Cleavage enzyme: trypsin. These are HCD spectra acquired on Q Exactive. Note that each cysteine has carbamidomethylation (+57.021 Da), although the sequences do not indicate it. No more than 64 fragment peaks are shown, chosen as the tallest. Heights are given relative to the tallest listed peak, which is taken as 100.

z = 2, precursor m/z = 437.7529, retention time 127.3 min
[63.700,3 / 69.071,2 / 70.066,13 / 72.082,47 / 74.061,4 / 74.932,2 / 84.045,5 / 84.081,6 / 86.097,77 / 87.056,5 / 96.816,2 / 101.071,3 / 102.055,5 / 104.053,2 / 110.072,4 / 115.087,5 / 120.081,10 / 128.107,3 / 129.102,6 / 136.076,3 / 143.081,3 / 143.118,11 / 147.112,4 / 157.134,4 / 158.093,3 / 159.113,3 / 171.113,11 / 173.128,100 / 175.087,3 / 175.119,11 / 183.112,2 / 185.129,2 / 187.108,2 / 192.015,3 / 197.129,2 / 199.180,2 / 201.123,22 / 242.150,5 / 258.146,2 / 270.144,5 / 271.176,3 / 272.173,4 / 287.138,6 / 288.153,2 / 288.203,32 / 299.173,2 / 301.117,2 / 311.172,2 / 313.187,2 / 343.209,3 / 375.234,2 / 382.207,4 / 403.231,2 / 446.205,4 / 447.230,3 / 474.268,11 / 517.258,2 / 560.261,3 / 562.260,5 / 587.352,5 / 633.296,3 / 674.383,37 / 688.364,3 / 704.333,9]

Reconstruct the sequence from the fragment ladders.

For precursor m/z 437.7529 and charge 2+: neutral mass 873.491 Da.

y ions in order from the C-terminus, measured from water plus a proton (19.018):
y1 175.119: +156.101 = R
y2 288.203: +113.084 = L/I
y3 403.231: +115.028 = D
y4 474.268: +71.037 = A
y5 587.352: +113.084 = L/I
y6 674.383: +87.031 = S
MH+ exceeds the last y ion by 200.12, corresponding to tentatively L/I + S, or T + V, order unknown

b ladder (N-terminus first), start = proton (1.007):
b2 201.123: +200.116 = tentatively L/I + S, or T + V, order unknown
b3 288.153: +87.030 = S

From these steps alone: <200.116>SLADLR. Any L could be I.

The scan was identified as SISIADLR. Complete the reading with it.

200.116: SI, 200.116 by calculation
Its calculated mass is 873.492 Da, and the precursor gives 873.491.

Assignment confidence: 99%
Labelled peaks: imm(L/I) at 86.097 | internal IA-CO at 157.134 | y1-NH3+ at 158.093 | a2+ at 173.128 | y1+ at 175.119 | b2-H2O+ at 183.112 | internal IA at 185.129 | b2+ at 201.123 | b3-H2O+ at 270.144 | y2-NH3+ at 271.176 | b3+ at 288.153 | y2+ at 288.203 | y3+ at 403.231 | y4+ at 474.268 | y5+ at 587.352 | y6+ at 674.383